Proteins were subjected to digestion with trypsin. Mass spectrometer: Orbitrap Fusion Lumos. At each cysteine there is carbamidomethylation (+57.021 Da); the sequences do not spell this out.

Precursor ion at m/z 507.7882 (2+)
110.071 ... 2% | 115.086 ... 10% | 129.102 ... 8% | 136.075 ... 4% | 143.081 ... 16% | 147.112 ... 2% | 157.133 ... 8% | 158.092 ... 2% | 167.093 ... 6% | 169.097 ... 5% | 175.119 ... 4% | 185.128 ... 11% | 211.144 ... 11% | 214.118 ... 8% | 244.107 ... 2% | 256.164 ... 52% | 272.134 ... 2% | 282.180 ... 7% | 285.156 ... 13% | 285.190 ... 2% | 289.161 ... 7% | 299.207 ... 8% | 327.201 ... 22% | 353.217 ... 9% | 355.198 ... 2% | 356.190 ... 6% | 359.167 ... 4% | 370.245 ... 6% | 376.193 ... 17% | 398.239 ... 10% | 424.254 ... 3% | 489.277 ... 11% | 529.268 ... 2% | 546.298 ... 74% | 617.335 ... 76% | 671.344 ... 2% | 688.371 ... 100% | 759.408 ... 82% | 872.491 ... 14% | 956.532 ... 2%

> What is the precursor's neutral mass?
1013.562 Da. Working: subtract the proton mass 1.00728 from the m/z, then multiply by 2.

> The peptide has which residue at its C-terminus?
Arginine [R].

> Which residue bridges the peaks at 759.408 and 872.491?
The two peaks differ by 113.083; this matches leucine or isoleucine (L/I), residue mass 113.084.

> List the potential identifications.
AALAAAGLSGGR
Chance of being right: 99%

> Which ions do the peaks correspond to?
175.119: y1+, 289.161: y3+, 376.193: y4+, 489.277: y5+, 546.298: y6+, 617.335: y7+, 688.371: y8+, 759.408: y9+, 872.491: y10+, 143.081: b2+, 256.164: b3+, 327.201: b4+, 398.239: b5+, 158.092: y1-NH3+, 272.134: y3-NH3+, 359.167: y4-NH3+, 529.268: y6-NH3+, 671.344: y8-NH3+, 115.086: a2+, 299.207: a4+, 370.245: a5+, 157.133: AL-CO internal, 185.128: AL internal, 214.118: AAA internal

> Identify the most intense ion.
m/z 688.371 is assigned as y8+, that is, the last 8 residues (AAGLSGGR), charge 1+.

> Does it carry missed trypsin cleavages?
No.